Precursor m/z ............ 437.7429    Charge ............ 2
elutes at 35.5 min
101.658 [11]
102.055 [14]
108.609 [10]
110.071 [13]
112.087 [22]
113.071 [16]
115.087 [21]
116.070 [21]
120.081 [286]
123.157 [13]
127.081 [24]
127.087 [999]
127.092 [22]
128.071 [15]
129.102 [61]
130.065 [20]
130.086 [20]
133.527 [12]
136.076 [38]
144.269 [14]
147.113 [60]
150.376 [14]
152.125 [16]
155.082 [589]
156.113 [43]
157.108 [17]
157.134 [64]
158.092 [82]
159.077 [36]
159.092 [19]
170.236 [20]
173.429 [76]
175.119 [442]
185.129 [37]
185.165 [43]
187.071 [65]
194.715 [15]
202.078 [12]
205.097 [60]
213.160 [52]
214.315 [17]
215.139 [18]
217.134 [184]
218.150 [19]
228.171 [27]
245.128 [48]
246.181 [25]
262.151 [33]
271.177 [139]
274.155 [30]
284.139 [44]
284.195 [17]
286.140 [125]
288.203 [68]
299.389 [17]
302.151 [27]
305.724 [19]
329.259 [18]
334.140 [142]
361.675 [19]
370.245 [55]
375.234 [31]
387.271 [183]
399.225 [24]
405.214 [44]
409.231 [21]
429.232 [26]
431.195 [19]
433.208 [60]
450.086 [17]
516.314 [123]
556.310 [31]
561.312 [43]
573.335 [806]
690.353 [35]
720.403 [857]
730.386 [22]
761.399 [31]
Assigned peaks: immonium E 102.055 | immonium R-NH3 112.087 | immonium F 120.081 | a_2 127.087 | b_2 155.082 | y_1-H2O 157.108 | y_1-NH3 158.092 | internal GE-CO 159.077 | y_1 175.119 | internal VL-CO 185.165 | internal GE 187.071 | internal FG 205.097 | internal VL 213.160 | internal PF-CO 217.134 | internal PF 245.128 | y_2-NH3 271.177 | a_3 274.155 | b_3-H2O 284.139 | internal GEV 286.140 | y_2 288.203 | b_3 302.151 | internal FGE 334.140 | y_3-NH3 370.245 | y_3 387.271 | internal GEVL 399.225 | y_7++ 409.231 | parent-NH3++ 429.232 | internal PFGE 431.195 | internal FGEV 433.208 | y_4 516.314 | y_5-NH3 556.310 | y_5 573.335 | y_6 720.403
Candidate: GPFGEVLR (firm, 99%)
Chemical formula: C40H63N11O11; Precursor mass error: +0.5 ppm; Explained intensity: 83%; Cleavages seen: 7 of 7; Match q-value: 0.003; Observed mass: 873.471 Da; Cleavage: one end was not made by the enzyme

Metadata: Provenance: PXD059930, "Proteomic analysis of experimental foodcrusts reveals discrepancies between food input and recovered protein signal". Salmon, beef fat and beetroot were mixed in 20% steps (21 mixtures), cooked repeatedly in ceramic vessels and the charred foodcrust was sampled after the 1st, 5th and 9th cooking and after 52 days of burial. Proteomics tested how well the recovered proteins reflect the food input. This deposit holds a few food reference runs and a foodcrust run. The enzyme used for digestion was trypsin. Data were collected with HCD fragmentation on Orbitrap Fusion.